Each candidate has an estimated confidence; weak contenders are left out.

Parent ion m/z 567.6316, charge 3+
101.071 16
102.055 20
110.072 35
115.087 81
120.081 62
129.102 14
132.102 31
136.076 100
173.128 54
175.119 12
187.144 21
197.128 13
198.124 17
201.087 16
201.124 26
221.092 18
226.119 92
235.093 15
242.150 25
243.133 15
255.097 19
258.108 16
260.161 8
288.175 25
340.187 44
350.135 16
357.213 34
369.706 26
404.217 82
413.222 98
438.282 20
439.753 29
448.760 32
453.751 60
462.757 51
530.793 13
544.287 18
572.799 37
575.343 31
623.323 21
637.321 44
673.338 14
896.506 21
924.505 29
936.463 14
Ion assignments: 101.071 (Q immonium) | 102.055 (E immonium) | 110.072 (H immonium) | 132.102 (y1) | 136.076 (Y immonium) | 198.124 (internal PQ-CO) | 201.087 (internal EA) | 221.092 (internal YG) | 226.119 (internal PQ) | 242.150 (y2-H2O) | 243.133 (y2-NH3) | 258.108 (internal GEA) | 260.161 (y2) | 288.175 (b5++) | 340.187 (y3-NH3) | 350.135 (internal YGE) | 357.213 (y3) | 369.706 (b6++) | 404.217 (b7-H2O++) | 413.222 (b7++) | 438.282 (b4) | 453.751 (b8-H2O++) | 462.757 (b8++) | 544.287 (b9++) | 572.799 (b10++) | 575.343 (b5) | 637.321 (b11++) | 896.506 (a8) | 924.505 (b8)
Peptide call: RPAIHYSVYGEAPQI
P(correct): 0.99
Modified residues: none | Formula: C78H117N21O22 | Monoisotopic mass: 1699.8682 Da | Bonds covered: 11 of 14 | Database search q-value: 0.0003 | Protein's organism: Equus caballus | Measured neutral mass: 1699.873 Da

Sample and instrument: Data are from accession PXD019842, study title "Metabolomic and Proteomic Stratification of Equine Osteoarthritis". The biological source of the sample is Equus caballus. Sample conditions: material: synovial fluid; extract: ProteoMiner depleted. enzyme=trypsin. Acquisition instrument: Q Exactive.